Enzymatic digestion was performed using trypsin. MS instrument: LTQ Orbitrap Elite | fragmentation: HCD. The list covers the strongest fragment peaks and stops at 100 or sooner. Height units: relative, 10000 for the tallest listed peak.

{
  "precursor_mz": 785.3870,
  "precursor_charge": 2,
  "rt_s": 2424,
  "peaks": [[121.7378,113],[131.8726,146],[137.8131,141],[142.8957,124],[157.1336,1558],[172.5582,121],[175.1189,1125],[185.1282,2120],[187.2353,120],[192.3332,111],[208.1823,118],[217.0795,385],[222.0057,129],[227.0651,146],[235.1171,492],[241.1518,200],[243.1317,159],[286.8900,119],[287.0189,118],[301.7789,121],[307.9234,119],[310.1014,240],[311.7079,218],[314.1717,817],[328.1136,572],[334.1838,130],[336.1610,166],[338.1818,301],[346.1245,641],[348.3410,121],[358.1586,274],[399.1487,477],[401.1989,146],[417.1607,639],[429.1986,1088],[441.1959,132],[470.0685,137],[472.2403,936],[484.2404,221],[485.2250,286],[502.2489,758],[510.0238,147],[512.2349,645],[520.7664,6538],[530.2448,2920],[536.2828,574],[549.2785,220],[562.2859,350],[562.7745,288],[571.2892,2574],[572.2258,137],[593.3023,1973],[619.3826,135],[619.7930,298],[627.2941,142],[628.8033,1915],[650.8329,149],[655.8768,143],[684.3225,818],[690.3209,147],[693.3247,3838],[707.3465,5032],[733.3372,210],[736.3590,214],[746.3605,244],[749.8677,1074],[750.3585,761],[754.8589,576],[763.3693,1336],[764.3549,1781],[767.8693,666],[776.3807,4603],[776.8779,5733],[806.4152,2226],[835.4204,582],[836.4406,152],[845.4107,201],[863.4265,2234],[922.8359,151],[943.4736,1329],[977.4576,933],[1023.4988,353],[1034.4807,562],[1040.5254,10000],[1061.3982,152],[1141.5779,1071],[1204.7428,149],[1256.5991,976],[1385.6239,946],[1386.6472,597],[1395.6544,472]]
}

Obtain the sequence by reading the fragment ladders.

In neutral form, the 2+ precursor at m/z 785.3870 has a mass of 1568.759 Da.

Here is the y series, read from the C-terminus and starting from water plus a proton (19.018):
y1 175.1189: +156.1011 = R
y2 338.1818: +163.0629 = Y
y4 536.2828: +198.1010 = a gap that could be P + T
y5 593.3023: +57.0195 = G
y6 707.3465: +114.0442 = N
y7 806.4152: +99.0687 = V
y8 943.4736: +137.0584 = H
y9 1040.5254: +97.0518 = P
y10 1141.5779: +101.0525 = T
y11 1256.5991: +115.0212 = D
Whole peptide (MH+) minus the last y ion: 313.17 = a gap, not read here

From a start of one proton (1.007), the b ions read from the N-terminal end:
b2 185.1282: +184.1209 = a gap that could be A + L/I
b3 314.1717: +129.0435 = E
b4 429.1986: +115.0269 = D
b5 530.2448: +101.0462 = T
b6 627.2941: +97.0493 = P
b7 764.3549: +137.0608 = H
b8 863.4265: +99.0716 = V
b10 1034.4807: +171.0542 = a gap that could be G + N
b? 1395.6544: +361.1737 = a gap, not read here
What is left from the last b ion to MH+ less water: 156.10 = R

Sequence with mass gaps: [184.1209]EDTPHVNG[198.1010]YR.

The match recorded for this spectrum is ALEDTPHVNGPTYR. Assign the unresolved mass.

The gap of 184.1209 is AL, calculated 184.121.
The gap of 198.1010 is PT, calculated 198.100.
Its calculated mass is 1568.758 Da, and the precursor gives 1568.759.

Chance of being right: 0.99
Labelled peaks:
1040.5254	y9
520.7664	y9^2
776.8779	parent-17^2
707.3465	y6
776.3807	parent-18^2
693.3247	y12^2
530.2448	b5
571.2892	y10^2
863.4265	b8
806.4152	y7
185.1282	b2
593.3023	y5
628.8033	y11^2
764.3549	b7
157.1336	a2
943.4736	y8
175.1189	y1
429.1986	b4
749.8677	y13^2
1141.5779	y10
1256.5991	y11
472.2403	y8^2
684.3225	y12-18^2
314.1717	b3
502.2489	a5
512.2349	b5-18
346.1245	internal EDT
536.2828	y4
328.1136	internal EDT-18
1034.4807	b10
235.1171	internal PH
1395.6544	b13
217.0795	internal DT
1023.4988	y9-17
562.2859	y10-18^2
338.1818	y2
619.7930	y11-18^2
562.7745	y10-17^2
358.1586	internal LED
736.3590	a7
845.4107	b8-18
243.1317	internal LE
690.3209	y6-17
627.2941	b6